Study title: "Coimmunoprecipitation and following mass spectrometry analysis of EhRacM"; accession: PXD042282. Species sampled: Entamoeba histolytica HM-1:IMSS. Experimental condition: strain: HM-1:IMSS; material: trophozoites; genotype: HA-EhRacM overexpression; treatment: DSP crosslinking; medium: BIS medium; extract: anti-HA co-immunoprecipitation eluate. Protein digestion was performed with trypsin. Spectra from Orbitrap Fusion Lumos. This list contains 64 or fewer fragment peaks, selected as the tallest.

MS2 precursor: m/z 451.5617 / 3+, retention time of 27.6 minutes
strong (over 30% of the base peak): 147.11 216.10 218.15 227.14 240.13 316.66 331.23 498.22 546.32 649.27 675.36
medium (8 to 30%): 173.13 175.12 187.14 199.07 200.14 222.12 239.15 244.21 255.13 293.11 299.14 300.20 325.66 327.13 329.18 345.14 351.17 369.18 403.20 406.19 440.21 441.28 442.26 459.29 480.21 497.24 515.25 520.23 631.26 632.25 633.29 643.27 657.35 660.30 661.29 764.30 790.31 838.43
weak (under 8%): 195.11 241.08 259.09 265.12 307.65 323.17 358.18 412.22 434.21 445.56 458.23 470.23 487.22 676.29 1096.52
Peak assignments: 147.11 y1; 200.14 y2-H2O; 216.10 int SQ; 218.15 y2; 239.15 b2-H2O; 240.13 b2-NH3; 241.08 int EE-H2O; 259.09 int EE; 265.12 int EY-CO; 293.11 int EY; 327.13 int ESQ-H2O; 329.18 y6-H2O++; 331.23 y3; 345.14 int ESQ; 369.18 b3-NH3; 441.28 y4-H2O; 442.26 y4-NH3; 445.56 p-H2O+++; 458.23 int ESQI; 459.29 y4; 497.24 b4-H2O; 498.22 b4-NH3; 515.25 b4; 546.32 y5; 657.35 y6-H2O; 660.30 b5-H2O; 661.29 b5-NH3; 675.36 y6; 838.43 y7; 1096.52 y9
Assignment: QKEEYESQIAK, 99%
PTMs: none
Calculated monoisotopic mass: 1351.6620 Da
Mass error: +1.0 ppm
Matched intensity: 59%
From protein: Myosin heavy chain (EHI_110180, C4LU72)
Observed mass: 1351.663 Da
Order not shown by the fragments: Q1-K2